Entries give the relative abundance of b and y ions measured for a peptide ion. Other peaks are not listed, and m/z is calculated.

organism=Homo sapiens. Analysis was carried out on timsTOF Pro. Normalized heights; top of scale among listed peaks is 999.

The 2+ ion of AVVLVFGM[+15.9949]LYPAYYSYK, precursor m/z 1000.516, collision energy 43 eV
270.181 999 b3
383.265 798 b4
397.208 541 y3
482.334 477 b5
560.271 293 y4
629.402 605 b6
686.424 467 b7
723.335 422 y5
833.459 559 b8
891.425 623 y7
946.543 284 b9
1054.488 477 y8
1109.606 183 b10
1277.696 101 b12
1314.608 348 y10
1371.629 238 y11
1518.697 247 y12

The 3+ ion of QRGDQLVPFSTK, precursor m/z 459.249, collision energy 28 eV
335.193 731 y3
457.215 999 b4
482.261 716 y4
579.314 656 y5
585.274 745 b5
698.358 745 b6

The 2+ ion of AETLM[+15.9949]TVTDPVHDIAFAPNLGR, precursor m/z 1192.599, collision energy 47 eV
345.224 999 y3
556.320 720 y5
627.357 917 y6
762.370 344 b7
774.426 934 y7
978.445 410 b9
1406.754 180 y13
1521.781 934 y14
1610.773 737 b15